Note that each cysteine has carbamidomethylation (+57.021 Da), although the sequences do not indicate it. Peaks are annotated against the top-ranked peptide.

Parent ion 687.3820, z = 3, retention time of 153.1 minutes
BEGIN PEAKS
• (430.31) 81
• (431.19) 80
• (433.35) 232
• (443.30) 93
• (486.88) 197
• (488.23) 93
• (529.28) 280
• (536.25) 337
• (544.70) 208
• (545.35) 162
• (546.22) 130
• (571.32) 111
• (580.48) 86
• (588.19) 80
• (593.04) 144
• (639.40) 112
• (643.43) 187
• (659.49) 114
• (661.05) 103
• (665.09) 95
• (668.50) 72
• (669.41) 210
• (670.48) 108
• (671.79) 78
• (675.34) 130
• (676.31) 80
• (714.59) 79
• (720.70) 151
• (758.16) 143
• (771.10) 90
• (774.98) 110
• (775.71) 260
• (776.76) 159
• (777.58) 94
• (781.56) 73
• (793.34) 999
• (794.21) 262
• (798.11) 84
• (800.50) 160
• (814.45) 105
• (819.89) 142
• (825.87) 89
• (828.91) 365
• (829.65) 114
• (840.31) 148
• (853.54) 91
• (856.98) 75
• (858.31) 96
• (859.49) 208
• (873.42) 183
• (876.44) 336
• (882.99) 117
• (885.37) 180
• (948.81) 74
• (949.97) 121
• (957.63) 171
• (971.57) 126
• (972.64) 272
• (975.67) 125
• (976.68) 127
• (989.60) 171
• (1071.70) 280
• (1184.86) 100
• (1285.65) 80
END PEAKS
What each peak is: {"433.35": "y4", "876.44": "y8", "989.60": "y9 +L", "443.30": "b4", "873.42": "b8", "972.64": "b9 +V", "1071.70": "b10 +V", "536.25": "b10²⁺", "1184.86": "b11 +L", "593.04": "b11²⁺", "758.16": "b14²⁺ +TND", "814.45": "b15²⁺ +L", "858.31": "b16²⁺ +S", "957.63": "b18²⁺ +QA", "859.49": "y8-NH3", "856.98": "y16-H2O²⁺", "639.40": "b6-H2O", "948.81": "b18-H2O²⁺", "1285.65": "b12 or y12-NH3"}
Possible peptides:
- [+26.0157]-VGFITITDVVLTNDLSQAK | 85%
Calculated monoisotopic mass: 2059.1201 Da
Mass error: +2.0 ppm
Explained intensity: 32%
Backbone bonds with an ion: 9 of 18
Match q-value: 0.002
Source protein: Ribosome-binding factor A (rbfA, A6QGG9)
Protein positions: 30-48
Protein's organism: Staphylococcus aureus
Neutral mass: 2059.124 Da
Order not shown by the fragments: V1-I4, T5-D8, T12-D14, Q17-A18

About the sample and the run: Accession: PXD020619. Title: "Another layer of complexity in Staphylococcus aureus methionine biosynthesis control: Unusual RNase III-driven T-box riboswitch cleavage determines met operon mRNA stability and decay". The sample was sourced from Staphylococcus aureus subsp. aureus str. Newman. Experimental condition: strain: Newman; material: cells; medium: chemically defined medium without methionine; treatment: methionine addition after methionine deprivation; dose: 10 mM methionine; time: 240 min after methionine addition; method: Orbitrap Elite, label-free. The proteins were cleaved with trypsin. Ions fragmented via CID. Fragment tolerance: 0.5 m/z.